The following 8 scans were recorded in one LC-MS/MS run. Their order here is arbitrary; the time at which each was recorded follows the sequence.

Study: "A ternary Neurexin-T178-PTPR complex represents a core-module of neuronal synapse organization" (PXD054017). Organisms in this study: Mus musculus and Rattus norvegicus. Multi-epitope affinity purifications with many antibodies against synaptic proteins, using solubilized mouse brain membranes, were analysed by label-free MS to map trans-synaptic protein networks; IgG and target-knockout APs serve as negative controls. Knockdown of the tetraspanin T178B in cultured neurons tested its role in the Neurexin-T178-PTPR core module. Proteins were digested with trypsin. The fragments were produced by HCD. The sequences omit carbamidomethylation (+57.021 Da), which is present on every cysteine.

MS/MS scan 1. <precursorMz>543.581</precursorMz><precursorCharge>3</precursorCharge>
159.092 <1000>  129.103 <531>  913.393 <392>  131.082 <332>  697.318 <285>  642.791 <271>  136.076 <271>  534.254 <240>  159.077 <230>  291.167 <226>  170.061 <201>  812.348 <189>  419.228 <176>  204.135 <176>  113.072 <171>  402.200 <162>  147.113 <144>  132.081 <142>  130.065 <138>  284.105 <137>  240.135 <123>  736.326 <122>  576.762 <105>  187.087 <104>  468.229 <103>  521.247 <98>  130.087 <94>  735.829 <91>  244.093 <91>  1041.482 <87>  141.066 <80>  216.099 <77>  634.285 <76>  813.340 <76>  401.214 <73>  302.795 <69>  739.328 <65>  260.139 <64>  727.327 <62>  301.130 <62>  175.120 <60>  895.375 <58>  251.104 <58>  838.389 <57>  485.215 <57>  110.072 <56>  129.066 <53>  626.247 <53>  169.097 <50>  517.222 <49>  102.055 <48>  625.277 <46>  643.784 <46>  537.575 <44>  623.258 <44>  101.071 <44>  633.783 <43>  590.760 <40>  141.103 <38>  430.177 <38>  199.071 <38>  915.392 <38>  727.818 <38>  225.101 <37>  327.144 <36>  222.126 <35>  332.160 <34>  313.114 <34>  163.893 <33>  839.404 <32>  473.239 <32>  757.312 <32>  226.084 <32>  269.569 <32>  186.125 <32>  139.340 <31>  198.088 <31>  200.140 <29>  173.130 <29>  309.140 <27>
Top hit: GTWNEKTDYDQSGK (prob. 99%)
Marked peaks:
- y1, 147.113
- y2, 204.135
- y3, 291.167
- y4, 419.228
- y5, 534.254
- y6, 697.318
- y7, 812.348
- y8, 913.393
- y9, 1041.482
- y9²⁺, 521.247
- y11²⁺, 642.791
- y12²⁺, 735.829
- b2, 159.077
- y1-H2O, 129.103
- y1-NH3, 130.087
- y2-H2O, 186.125
- y4-H2O, 401.214
- y4-NH3, 402.200
- y5-NH3, 517.222
- y8-H2O, 895.375
- y10-H2O²⁺, 576.762
- y11-H2O²⁺, 633.783
- b2-H2O, 141.066
- b3-H2O, 327.144
- b8-NH3, 915.392
- a2, 131.082
- p-H2O³⁺, 537.575
- internal QS-H2O, 198.088
- internal QS, 216.099
- internal NE-H2O, 226.084
- internal NE, 244.093
- internal WN, 301.130
- internal WNE, 430.177
- internal NEKT, 473.239
- immonium Q, 101.071
- immonium E, 102.055
- immonium Y, 136.076
- immonium W, 159.092
- y12²⁺ 13C, 736.326
Elution time: 27.5 minutes

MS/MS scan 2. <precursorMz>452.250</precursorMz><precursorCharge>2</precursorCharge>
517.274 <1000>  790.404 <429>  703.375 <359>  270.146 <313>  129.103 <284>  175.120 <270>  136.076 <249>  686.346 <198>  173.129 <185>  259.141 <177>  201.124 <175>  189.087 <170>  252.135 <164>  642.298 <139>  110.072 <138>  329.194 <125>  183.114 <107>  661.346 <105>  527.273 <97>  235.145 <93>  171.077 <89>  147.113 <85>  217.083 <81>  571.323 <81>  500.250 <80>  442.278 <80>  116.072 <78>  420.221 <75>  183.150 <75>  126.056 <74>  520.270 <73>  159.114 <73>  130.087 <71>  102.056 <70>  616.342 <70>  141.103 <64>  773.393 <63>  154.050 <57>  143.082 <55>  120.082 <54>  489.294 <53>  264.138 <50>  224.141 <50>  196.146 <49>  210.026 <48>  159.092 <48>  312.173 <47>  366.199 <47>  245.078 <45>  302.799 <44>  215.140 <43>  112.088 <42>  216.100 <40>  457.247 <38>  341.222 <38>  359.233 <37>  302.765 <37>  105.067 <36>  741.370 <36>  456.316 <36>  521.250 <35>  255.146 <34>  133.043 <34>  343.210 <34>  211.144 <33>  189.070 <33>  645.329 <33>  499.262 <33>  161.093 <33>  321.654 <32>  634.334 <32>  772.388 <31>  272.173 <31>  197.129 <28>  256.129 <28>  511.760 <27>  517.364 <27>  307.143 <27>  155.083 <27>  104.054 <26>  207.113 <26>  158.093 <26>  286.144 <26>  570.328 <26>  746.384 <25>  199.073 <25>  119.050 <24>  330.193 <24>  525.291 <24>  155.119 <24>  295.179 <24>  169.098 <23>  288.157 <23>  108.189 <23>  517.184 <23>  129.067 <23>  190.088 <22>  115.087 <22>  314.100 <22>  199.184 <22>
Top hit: ISSVPGTSR (prob. 99%)
Marked peaks:
- y1, 175.120
- y4, 420.221
- y5, 517.274
- y5²⁺, 259.141
- y6, 616.342
- y7, 703.375
- y8, 790.404
- b2, 201.124
- b3, 288.157
- y1-NH3, 158.093
- y5-H2O, 499.262
- y5-NH3, 500.250
- y7-NH3, 686.346
- b2-H2O, 183.114
- b3-H2O, 270.146
- a2, 173.129
- internal PG, 155.083
- internal TS-CO, 161.093
- internal TS-H2O, 171.077
- internal TS, 189.087
- internal VP, 197.129
- internal PGT, 256.129
- immonium R-NH3, 112.088
- internal TS 13C, 190.088
Elution time: 23.8 minutes

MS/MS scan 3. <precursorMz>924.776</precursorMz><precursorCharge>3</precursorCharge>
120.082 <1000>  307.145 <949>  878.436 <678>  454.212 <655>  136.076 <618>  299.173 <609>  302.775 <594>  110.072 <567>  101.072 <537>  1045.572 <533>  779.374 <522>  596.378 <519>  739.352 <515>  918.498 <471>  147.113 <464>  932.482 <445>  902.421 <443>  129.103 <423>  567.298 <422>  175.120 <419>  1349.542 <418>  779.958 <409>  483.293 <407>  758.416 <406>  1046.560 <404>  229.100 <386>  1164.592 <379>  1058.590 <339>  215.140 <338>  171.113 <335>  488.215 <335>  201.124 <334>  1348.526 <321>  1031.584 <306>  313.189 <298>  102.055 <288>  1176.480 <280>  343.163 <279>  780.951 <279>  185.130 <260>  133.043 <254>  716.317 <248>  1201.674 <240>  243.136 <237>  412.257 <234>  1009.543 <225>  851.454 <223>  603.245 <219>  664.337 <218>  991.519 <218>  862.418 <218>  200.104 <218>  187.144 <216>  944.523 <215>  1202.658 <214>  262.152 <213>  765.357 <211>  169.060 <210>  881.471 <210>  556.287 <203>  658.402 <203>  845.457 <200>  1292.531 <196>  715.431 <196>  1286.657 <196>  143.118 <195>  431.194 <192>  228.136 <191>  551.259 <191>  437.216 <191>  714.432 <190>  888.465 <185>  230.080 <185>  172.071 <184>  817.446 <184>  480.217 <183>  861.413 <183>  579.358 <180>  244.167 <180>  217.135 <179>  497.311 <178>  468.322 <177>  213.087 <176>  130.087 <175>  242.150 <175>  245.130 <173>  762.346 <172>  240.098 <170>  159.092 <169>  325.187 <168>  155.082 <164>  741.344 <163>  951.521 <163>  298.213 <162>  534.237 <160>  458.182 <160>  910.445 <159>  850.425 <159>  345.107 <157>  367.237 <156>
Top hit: VAQLALLDGPFADLGDGGCYGDLFCK (prob. 99%)
Marked peaks:
- y1, 147.113
- y2, 307.145
- y3, 454.212
- y4, 567.298
- y6, 739.352
- y7, 902.421
- y10, 1176.480
- y12, 1348.526
- b2, 171.113
- b3, 299.173
- b4, 412.257
- b5, 483.293
- b6, 596.378
- y1-H2O, 129.103
- y1-NH3, 130.087
- b6-NH3, 579.358
- a2, 143.118
- internal GDG, 230.080
- internal LAL, 298.213
- internal AQL, 313.189
- internal LGDG, 343.163
- internal PFAD, 431.194
- immonium Q, 101.072
- immonium F, 120.082
- immonium C(cam), 133.043
- immonium Y, 136.076
Elution time: 75.4 minutes

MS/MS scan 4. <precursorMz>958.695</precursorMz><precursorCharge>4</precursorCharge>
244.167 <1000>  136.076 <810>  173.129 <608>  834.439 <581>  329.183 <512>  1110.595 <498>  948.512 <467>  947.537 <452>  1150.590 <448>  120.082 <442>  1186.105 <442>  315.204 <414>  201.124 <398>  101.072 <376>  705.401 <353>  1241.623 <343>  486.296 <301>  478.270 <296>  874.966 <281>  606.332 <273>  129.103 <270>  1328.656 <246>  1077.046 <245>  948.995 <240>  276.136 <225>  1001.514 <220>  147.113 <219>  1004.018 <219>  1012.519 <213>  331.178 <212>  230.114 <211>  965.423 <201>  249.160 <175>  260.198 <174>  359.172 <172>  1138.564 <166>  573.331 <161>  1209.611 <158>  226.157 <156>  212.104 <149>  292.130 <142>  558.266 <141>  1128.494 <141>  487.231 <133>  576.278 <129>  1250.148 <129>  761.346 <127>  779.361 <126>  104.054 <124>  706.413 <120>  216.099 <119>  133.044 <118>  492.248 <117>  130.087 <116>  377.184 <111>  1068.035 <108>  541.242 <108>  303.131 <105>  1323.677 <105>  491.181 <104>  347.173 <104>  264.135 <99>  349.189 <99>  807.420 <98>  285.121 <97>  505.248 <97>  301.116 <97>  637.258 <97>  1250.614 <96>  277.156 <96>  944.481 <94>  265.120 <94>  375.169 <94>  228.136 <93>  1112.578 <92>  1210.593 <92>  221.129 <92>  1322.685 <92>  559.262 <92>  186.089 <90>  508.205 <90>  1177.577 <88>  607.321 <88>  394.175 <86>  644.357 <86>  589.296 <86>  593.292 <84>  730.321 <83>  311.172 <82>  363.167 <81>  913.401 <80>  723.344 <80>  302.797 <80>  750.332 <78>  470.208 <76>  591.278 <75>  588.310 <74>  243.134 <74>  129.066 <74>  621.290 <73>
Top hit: SIQYTDAGEYICTASNTIGQDSQSMYLEVQYAPK (prob. 99%)
Marked peaks:
- y1, 147.113
- y2, 244.167
- y3, 315.204
- y4, 478.270
- y5, 606.332
- y6, 705.401
- y7, 834.439
- y8, 947.537
- y9, 1110.595
- y10, 1241.623
- y11, 1328.656
- b2, 201.124
- b3, 329.183
- b4, 492.248
- b5, 593.292
- b7, 779.361
- b9, 965.423
- b10, 1128.494
- y1-H2O, 129.103
- y1-NH3, 130.087
- y2-H2O, 226.157
- y5-NH3, 589.296
- b3-H2O, 311.172
- b7-H2O, 761.346
- a2, 173.129
- internal GQ, 186.089
- internal NT, 216.099
- internal VQ, 228.136
- internal LE, 243.134
- internal YI-CO, 249.160
- internal QY-CO, 264.135
- internal YT, 265.120
- internal YI, 277.156
- internal SNT-H2O, 285.121
- internal QY, 292.130
- internal GQD, 301.116
- internal SNT, 303.131
- internal QYA, 363.167
- internal ICT, 375.169
- internal QYTD, 508.205
- immonium Q, 101.072
- immonium M, 104.054
- immonium C(cam), 133.044
- immonium Y, 136.076
Likely co-fragmented peptide: AGTFQAFEQFGQQLLAHGHYASPEIK (3+), giving b2 129.066, b3 230.114, y2 260.198, b4 377.184, y4 486.296, y5 573.331, b6 576.278, b7 723.344, y9 1001.514, y10 1138.564, y11 1209.611, y12 1322.685
Elution time: 70.4 minutes

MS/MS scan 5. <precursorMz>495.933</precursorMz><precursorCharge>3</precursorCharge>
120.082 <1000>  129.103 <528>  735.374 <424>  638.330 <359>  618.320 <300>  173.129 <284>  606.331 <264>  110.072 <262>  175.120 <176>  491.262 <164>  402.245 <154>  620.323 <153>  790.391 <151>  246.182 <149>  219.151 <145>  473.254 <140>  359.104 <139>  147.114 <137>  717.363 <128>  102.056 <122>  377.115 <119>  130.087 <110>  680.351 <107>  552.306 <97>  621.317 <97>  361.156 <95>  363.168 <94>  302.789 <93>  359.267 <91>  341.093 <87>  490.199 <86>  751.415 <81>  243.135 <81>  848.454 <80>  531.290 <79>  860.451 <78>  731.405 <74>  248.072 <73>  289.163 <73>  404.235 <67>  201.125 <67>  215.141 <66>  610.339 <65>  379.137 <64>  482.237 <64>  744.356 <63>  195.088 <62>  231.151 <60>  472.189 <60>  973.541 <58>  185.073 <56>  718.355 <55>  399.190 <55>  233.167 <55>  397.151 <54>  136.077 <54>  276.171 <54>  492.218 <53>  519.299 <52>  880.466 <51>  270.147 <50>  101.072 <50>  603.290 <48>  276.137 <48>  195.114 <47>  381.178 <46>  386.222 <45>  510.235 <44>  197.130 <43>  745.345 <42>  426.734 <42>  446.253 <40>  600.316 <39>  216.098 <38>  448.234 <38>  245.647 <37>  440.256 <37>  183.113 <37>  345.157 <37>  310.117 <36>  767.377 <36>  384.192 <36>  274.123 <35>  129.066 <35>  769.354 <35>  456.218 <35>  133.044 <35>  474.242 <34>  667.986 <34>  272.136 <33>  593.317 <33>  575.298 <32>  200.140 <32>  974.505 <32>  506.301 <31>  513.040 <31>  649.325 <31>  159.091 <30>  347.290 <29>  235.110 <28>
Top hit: KFQSFIESCLVK (prob. 99%)
Marked peaks:
- y1, 147.114
- y2, 246.182
- y3, 359.267
- y4, 519.299
- y5, 606.331
- y6, 735.374
- y7, 848.454
- b2, 276.171
- b3, 404.235
- b4, 491.262
- b5, 638.330
- b6, 751.415
- b7, 880.466
- y1-H2O, 129.103
- y1-NH3, 130.087
- y6-H2O, 717.363
- y6-NH3, 718.355
- b3-H2O, 386.222
- b4-H2O, 473.254
- b4-NH3, 474.242
- b5-H2O, 620.323
- a5, 610.339
- internal FQS-H2O, 345.157
- internal ESC-H2O, 359.104
- internal SCL, 361.156
- internal FQS, 363.168
- internal ESC, 377.115
- internal IESC, 490.199
- internal FQSF, 510.235
- immonium Q, 101.072
- immonium E, 102.056
- immonium F, 120.082
- immonium C(cam), 133.044
Elution time: 53.2 minutes

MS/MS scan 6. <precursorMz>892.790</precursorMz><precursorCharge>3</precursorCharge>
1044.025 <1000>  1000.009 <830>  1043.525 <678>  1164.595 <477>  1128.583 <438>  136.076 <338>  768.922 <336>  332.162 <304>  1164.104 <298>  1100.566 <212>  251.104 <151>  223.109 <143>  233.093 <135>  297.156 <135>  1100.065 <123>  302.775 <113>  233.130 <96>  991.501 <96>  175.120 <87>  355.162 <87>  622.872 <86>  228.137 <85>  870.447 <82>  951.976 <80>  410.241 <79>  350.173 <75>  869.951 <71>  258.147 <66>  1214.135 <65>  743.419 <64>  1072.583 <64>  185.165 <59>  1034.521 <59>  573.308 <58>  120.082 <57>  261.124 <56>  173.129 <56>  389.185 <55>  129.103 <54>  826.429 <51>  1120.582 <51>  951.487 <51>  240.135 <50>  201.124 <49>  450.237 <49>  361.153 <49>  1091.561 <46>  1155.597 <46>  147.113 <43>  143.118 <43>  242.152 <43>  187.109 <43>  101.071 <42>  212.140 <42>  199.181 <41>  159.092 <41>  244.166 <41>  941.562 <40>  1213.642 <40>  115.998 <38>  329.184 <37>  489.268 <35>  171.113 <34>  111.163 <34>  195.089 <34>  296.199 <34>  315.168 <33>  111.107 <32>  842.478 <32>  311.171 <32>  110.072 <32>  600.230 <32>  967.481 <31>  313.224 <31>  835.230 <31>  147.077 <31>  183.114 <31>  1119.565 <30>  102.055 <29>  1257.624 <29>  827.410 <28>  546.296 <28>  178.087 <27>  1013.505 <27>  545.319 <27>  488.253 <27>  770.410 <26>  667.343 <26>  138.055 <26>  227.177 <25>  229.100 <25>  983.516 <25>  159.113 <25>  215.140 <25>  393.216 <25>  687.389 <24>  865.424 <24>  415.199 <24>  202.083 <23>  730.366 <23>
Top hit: YSVAGLSPYSDYEFRVVAVNNIGR (prob. 99%)
Marked peaks:
- y1, 175.120
- y5, 573.308
- y7, 743.419
- y8, 842.478
- y9, 941.562
- y11²⁺, 622.872
- y12²⁺, 687.389
- y13²⁺, 768.922
- y14²⁺, 826.429
- y15²⁺, 869.951
- y16²⁺, 951.487
- y17²⁺, 1000.009
- y18²⁺, 1043.525
- y19²⁺, 1100.065
- y20²⁺, 1128.583
- y21²⁺, 1164.104
- y22²⁺, 1213.642
- b2, 251.104
- b3, 350.173
- b17²⁺, 967.481
- y17-NH3²⁺, 991.501
- y18-H2O²⁺, 1034.521
- y19-NH3²⁺, 1091.561
- y20-H2O²⁺, 1119.565
- y21-NH3²⁺, 1155.597
- b2-H2O, 233.093
- b3-H2O, 332.162
- b19-NH3²⁺, 1044.025
- a2, 223.109
- internal VA-CO, 143.118
- internal SV-CO, 159.113
- internal VA, 171.113
- internal LS-CO, 173.129
- internal LS-H2O, 183.114
- internal SV, 187.109
- internal LS, 201.124
- internal NI, 228.137
- internal PY-CO, 233.130
- internal SVA-H2O, 240.135
- internal AGL, 242.152
- internal SVA, 258.147
- internal PY, 261.124
- internal SVAG, 315.168
- internal AGLS, 329.184
- immonium E, 102.055
- immonium F, 120.082
- immonium Y, 136.076
- y15²⁺ 13C, 870.447
- y19²⁺ 13C, 1100.566
- y22²⁺ 13C, 1214.135
Elution time: 66.0 minutes

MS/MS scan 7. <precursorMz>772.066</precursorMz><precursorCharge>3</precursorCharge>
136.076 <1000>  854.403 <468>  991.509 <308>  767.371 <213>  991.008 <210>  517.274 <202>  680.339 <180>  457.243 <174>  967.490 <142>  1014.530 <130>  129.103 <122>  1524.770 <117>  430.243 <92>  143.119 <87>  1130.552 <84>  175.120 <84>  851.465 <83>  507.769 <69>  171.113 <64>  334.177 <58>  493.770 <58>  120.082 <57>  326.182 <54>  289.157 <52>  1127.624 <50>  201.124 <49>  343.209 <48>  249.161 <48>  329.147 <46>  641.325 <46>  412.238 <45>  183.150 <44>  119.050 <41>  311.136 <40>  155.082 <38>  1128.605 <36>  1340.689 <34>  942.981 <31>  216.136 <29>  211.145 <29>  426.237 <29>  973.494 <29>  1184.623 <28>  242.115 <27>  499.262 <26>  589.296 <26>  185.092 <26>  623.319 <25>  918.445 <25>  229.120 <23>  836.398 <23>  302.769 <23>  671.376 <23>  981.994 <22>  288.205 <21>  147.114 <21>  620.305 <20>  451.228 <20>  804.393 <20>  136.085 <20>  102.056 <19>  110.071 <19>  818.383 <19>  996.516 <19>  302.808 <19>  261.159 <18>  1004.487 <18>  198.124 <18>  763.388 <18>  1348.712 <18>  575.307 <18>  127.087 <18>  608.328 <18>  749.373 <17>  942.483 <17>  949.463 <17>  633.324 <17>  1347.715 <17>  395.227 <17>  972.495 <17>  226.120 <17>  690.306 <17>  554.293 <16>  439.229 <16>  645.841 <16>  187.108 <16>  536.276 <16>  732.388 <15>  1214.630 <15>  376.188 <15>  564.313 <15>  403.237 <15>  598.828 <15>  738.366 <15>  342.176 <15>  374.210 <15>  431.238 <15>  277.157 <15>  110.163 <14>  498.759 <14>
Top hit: GLYPGSSKPSPIYISSYSSPAR (prob. 99%)
Marked peaks:
- y1, 175.120
- y3, 343.209
- y4, 430.243
- y5, 517.274
- y6, 680.339
- y7, 767.371
- y8, 854.403
- y9, 967.490
- y10, 1130.552
- y12, 1340.689
- y14, 1524.770
- y18²⁺, 942.483
- y19²⁺, 991.008
- b2, 171.113
- b3, 334.177
- b11²⁺, 536.276
- b18²⁺, 942.981
- y3-NH3, 326.182
- y5-H2O, 499.262
- y8-H2O, 836.398
- y19-H2O²⁺, 981.994
- a2, 143.119
- internal PG-CO, 127.087
- internal PG, 155.082
- internal PI-CO, 183.150
- internal PS, 185.092
- internal SK-H2O, 198.124
- internal IS, 201.124
- internal PI, 211.145
- internal SK, 216.136
- internal PGS, 242.115
- internal LY-CO, 249.161
- internal LY, 277.157
- internal PGSS, 329.147
- internal LYP, 374.210
- internal PSPI, 395.227
- internal PGSSK, 457.243
- internal PGSSKP, 554.293
- internal PSPIYI, 671.376
- immonium Y, 136.076
- y19²⁺ 13C, 991.509
Elution time: 50.1 minutes

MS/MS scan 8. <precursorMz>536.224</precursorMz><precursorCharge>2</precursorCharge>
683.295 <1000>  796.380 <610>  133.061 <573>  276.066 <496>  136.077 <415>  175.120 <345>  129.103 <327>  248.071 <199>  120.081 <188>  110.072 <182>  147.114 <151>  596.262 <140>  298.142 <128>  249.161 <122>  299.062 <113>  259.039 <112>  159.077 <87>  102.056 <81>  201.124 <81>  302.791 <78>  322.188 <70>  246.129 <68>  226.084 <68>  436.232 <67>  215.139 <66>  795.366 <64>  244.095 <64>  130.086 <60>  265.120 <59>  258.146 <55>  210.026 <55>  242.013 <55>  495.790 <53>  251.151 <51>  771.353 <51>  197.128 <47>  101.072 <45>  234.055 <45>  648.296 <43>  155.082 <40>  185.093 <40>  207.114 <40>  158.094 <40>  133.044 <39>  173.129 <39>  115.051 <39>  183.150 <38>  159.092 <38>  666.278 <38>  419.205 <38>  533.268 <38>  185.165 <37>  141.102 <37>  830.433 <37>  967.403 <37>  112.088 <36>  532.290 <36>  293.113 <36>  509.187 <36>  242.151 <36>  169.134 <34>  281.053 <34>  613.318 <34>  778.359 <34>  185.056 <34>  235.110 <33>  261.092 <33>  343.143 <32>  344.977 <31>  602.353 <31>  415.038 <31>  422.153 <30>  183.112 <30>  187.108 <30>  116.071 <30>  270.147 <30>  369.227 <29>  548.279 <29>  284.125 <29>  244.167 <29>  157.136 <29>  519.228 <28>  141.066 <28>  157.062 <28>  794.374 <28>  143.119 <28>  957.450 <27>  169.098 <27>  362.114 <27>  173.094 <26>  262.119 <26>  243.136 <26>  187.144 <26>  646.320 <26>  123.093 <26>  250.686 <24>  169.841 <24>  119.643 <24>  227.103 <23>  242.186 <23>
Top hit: DCISCNFR (prob. 99%)
Marked peaks:
- y1, 175.120
- y2, 322.188
- y3, 436.232
- y4, 596.262
- y5, 683.295
- y6, 796.380
- b2, 276.066
- y1-NH3, 158.094
- y3-NH3, 419.205
- a2, 248.071
- internal SCN, 362.114
- internal CNF, 422.153
- internal SCNF, 509.187
- immonium R-NH3, 112.088
- immonium F, 120.081
- immonium C(cam), 133.044
Elution time: 35.3 minutes